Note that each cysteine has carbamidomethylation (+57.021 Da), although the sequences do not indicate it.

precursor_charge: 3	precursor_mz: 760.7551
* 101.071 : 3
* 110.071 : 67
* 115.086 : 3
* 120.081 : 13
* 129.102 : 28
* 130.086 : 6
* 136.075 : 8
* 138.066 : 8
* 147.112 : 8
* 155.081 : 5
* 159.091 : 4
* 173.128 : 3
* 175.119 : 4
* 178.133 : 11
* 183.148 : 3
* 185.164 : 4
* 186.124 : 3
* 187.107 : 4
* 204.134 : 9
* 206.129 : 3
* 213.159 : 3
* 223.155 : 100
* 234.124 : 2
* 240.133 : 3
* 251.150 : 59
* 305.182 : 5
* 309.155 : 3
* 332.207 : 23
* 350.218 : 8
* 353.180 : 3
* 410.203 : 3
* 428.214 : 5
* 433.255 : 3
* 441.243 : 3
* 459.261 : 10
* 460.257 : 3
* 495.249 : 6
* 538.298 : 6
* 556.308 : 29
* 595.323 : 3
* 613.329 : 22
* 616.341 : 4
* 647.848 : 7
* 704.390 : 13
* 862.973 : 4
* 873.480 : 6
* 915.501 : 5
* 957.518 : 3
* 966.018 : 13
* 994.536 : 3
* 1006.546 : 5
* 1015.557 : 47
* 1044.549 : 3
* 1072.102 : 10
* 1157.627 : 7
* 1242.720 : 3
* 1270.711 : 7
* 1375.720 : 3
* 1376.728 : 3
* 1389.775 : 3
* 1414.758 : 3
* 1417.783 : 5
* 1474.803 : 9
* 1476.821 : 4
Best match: HIVTGTTRPAPYIIFGPPGTGK, probability 99%
Formula: C106H166N28O28 | Calculated monoisotopic mass: 2279.2426 Da | Precursor mass error: +0.4 ppm | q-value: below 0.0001 | From protein: Helicase MOV-10 (MOV10, Q9HCE1) | Location: 509-530 | Residues the ladder does not order: G5-R8, P9-Y12, I14-F15, P17-G19
Marked peaks:
* 101.071 : 3 <none>
* 110.071 : 67 <imm H>
* 115.086 : 3 <none>
* 120.081 : 13 <imm F>
* 129.102 : 28 <y1-H2O>
* 130.086 : 6 <y1-NH3>
* 136.075 : 8 <imm Y>
* 138.066 : 8 <none>
* 147.112 : 8 <y1>
* 155.081 : 5 <internal GP>
* 159.091 : 4 <none>
* 173.128 : 3 <none>
* 175.119 : 4 <none>
* 178.133 : 11 <none>
* 183.148 : 3 <none>
* 185.164 : 4 <internal IV-CO>
* 186.124 : 3 <y2-H2O>
* 187.107 : 4 <y2-NH3>
* 204.134 : 9 <y2>
* 206.129 : 3 <none>
* 213.159 : 3 <internal IV>
* 223.155 : 100 <a2>
* 234.124 : 2 <none>
* 240.133 : 3 <none>
* 251.150 : 59 <b2>
* 305.182 : 5 <y3>
* 309.155 : 3 <internal GPPG>
* 332.207 : 23 <b3-H2O>
* 350.218 : 8 <b3>
* 353.180 : 3 <internal PPGT>
* 410.203 : 3 <internal PPGTG>
* 428.214 : 5 <none>
* 433.255 : 3 <b4-H2O>
* 441.243 : 3 <y5-H2O>
* 459.261 : 10 <none>
* 460.257 : 3 <none>
* 495.249 : 6 <none>
* 538.298 : 6 <y6-H2O>
* 556.308 : 29 <y6>
* 595.323 : 3 <y7-H2O>
* 613.329 : 22 <y7>
* 616.341 : 4 <none>
* 647.848 : 7 <b12++>
* 704.390 : 13 <b13++>
* 862.973 : 4 <b16++>
* 873.480 : 6 <y9>
* 915.501 : 5 <y18++>
* 957.518 : 3 <none>
* 966.018 : 13 <y19++>
* 994.536 : 3 <none>
* 1006.546 : 5 <y20-H2O++>
* 1015.557 : 47 <y20++>
* 1044.549 : 3 <none>
* 1072.102 : 10 <y21++>
* 1157.627 : 7 <none>
* 1242.720 : 3 <none>
* 1270.711 : 7 <none>
* 1375.720 : 3 <none>
* 1376.728 : 3 <none>
* 1389.775 : 3 <none>
* 1414.758 : 3 <y14>
* 1417.783 : 5 <none>
* 1474.803 : 9 <none>
* 1476.821 : 4 <none>

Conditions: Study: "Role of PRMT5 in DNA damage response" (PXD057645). Material from Homo sapiens was analysed. The study examines PRMT5, a symmetric arginine dimethyltransferase, and its interacting nuclear and mitochondrial proteins in human cells, and evaluates arginine methylation of these partners. Recorded for this sample: treatment: untreated. The protease used was trypsin. The spectra come from Orbitrap Exploris 240, and fragmentation was by HCD.